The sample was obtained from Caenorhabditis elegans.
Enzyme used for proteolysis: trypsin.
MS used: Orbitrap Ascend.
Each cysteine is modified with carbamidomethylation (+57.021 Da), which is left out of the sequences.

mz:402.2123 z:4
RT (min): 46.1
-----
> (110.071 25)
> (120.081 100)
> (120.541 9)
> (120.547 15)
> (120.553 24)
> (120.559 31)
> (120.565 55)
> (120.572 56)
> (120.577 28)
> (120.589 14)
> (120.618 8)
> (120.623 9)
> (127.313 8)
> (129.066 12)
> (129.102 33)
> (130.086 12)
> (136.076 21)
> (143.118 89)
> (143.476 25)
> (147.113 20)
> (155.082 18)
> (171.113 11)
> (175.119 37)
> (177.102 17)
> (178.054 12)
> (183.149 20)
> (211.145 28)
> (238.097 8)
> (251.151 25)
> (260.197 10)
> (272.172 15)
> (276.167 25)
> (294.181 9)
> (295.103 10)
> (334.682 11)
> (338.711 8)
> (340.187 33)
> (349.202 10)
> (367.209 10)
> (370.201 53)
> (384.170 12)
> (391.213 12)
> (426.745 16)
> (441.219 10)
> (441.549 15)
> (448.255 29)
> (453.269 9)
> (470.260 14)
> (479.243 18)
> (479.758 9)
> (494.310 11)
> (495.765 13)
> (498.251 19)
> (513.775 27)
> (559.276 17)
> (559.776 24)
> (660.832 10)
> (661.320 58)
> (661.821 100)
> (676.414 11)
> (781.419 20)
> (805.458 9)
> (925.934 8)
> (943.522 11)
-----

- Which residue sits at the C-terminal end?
  R = arginine.

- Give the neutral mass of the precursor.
  Mass (neutral) 1604.820 Da, computed as (m/z − 1.00728) × 4.

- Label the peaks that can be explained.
  y1 +R at 175.119, y2 +P at 272.172, y5 +YKL at 676.414, y5++ at 338.711, y6 +E at 805.458, y7++ +H(+15.99) at 479.758, y8++ +C at 559.776, y10++ +GF at 661.821, y10+++ at 441.549, y11+++ +I at 479.243, y12+++ +G at 498.251, b2 +IG at 171.113, a2 at 143.118, imm. H at 110.071, imm. F at 120.081, imm. Y at 136.076

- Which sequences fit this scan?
  IGIGFCH(+15.99)EYKLPR
ID confidence: 0.90

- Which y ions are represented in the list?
  y1, y2, y5, y6, y7, y8, y10, y11 and y12.

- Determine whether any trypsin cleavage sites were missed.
  Total missed: 1 (after K10).

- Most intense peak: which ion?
  mz=120.081; ion=imm. F; description=the immonium ion of phenylalanine